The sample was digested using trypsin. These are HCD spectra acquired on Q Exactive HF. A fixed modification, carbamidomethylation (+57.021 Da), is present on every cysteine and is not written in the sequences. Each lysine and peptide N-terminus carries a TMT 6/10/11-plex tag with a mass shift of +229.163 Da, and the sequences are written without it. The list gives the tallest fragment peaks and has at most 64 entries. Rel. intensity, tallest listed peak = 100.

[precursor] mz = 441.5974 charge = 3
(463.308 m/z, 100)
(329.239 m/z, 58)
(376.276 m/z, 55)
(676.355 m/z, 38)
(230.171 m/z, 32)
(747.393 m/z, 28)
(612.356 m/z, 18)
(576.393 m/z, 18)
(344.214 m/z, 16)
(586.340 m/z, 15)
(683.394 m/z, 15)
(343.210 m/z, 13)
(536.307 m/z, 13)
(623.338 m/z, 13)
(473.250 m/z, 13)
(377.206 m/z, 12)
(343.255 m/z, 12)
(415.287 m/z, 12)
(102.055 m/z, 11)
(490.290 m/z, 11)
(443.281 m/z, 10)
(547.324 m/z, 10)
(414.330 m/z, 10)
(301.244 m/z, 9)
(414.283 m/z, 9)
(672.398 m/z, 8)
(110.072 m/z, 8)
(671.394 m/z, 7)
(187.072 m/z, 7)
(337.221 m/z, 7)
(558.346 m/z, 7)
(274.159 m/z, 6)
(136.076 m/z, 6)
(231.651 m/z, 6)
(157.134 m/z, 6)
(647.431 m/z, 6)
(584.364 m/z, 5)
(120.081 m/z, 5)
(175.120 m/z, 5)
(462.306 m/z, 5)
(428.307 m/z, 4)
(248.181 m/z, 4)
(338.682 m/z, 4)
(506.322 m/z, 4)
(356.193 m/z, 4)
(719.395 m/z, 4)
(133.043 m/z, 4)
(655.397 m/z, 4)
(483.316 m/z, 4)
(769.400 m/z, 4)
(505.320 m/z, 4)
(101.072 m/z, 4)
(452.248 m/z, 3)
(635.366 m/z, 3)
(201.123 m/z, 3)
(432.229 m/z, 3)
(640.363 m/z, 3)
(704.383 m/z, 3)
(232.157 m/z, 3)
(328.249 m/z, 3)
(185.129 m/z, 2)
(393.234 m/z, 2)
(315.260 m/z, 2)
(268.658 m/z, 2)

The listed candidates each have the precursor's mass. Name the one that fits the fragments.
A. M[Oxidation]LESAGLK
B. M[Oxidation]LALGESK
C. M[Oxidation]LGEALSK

Option C. Looking at matched b and y ions, we get 3 for A, 5 for B and 9 for C.

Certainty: 99%
Assignments: immonium E = 102.055, cleaved tag = 230.171, y_2++ = 232.157, y_1 = 376.276, b_1 = 377.206, y_2 = 463.308, b_3-CH4SO = 483.316, b_2 = 490.290, y_3 = 576.393, b_4-CH4SO = 612.356, y_4 = 647.431, b_4 = 676.355, b_5-CH4SO = 683.394, a_5 = 719.395, b_5 = 747.393